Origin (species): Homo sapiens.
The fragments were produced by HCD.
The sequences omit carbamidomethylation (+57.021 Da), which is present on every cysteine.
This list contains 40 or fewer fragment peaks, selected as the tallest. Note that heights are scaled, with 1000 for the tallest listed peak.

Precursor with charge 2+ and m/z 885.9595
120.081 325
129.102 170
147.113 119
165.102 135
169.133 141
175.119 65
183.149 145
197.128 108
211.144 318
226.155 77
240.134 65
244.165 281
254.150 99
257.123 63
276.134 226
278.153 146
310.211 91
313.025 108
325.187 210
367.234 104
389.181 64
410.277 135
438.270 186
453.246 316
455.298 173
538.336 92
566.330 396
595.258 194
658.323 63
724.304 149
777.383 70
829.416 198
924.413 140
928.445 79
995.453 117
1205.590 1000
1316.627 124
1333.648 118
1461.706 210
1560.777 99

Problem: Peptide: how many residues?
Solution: Residue count: 17.

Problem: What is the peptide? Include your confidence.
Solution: LPVGAQPLATVEGMEMK
Conf.: almost certain, 99%

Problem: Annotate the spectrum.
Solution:
y1-18: 129.102
y1: 147.113
PV-28 internal: 169.133
a2: 183.149
PV internal: 197.128
b2: 211.144
PVG internal: 254.150
GAQ internal: 257.123
y2: 278.153
b3: 310.211
PVGA internal: 325.187
b4: 367.234
y3-18: 389.181
a5: 410.277
b5: 438.270
PVGAQ internal: 453.246
a6: 538.336
b6: 566.330
y5: 595.258
y12-18(2+): 658.323
y6: 724.304
y16(2+): 829.416
y8: 924.413
y9: 995.453
y11: 1205.590
y12-17: 1316.627
y12: 1333.648
y14: 1461.706
y15: 1560.777